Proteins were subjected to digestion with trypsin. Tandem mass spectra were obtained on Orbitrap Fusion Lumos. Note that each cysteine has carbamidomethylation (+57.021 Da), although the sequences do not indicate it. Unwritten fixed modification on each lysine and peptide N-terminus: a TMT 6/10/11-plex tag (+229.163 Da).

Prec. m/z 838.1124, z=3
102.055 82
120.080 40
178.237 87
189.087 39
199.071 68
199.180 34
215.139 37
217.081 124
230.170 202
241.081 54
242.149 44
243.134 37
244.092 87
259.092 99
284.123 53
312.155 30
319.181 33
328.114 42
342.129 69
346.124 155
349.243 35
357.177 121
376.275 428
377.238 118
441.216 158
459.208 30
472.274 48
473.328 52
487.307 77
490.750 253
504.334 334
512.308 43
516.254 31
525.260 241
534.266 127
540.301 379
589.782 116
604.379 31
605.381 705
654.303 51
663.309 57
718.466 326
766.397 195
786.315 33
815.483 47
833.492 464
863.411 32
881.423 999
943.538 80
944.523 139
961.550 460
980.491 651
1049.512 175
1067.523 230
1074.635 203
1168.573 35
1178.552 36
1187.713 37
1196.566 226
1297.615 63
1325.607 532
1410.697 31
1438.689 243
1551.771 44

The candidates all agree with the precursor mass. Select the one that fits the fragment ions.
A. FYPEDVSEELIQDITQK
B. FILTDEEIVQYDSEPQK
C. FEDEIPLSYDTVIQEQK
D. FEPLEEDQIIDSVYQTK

Choose A, FYPEDVSEELIQDITQK. b and y ion matches: 18 for A, 3 for B, 6 for C and 3 for D.

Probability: 99%
Fragment ions: 102.06 is Imm-E; 120.08 is Imm-F; 189.09 is internal-SE-CO; 199.07 is internal-SE-H2O; 215.14 is internal-IT; 217.08 is internal-SE; 230.17 is intact tag; 241.08 is internal-EE-H2O; 242.15 is internal-IQ; 243.13 is internal-EL; 244.09 is internal-QD; 259.09 is internal-EE; 328.11 is internal-SEE-H2O; 342.13 is internal-PED; 346.12 is internal-SEE; 349.24 is a1; 357.18 is internal-IQD; 376.28 is y1; 377.24 is b1; 459.21 is internal-SEEL; 472.27 is y6-H2O++; 487.31 is y2-NH3; 504.33 is y2; 512.31 is a2; 540.30 is b2; 605.38 is y3; 718.47 is y4; 766.40 is b4; 815.48 is y5-H2O; 833.49 is y5; 863.41 is b5-H2O; 881.42 is b5; 943.54 is y6-H2O; 944.52 is y6-NH3; 961.55 is y6; 980.49 is b6; 1049.51 is b7-H2O; 1067.52 is b7; 1074.64 is y7; 1168.57 is a8; 1178.55 is b8-H2O; 1187.71 is y8; 1196.57 is b8; 1297.62 is a9; 1325.61 is b9; 1410.70 is a10; 1438.69 is b10; 1551.77 is b11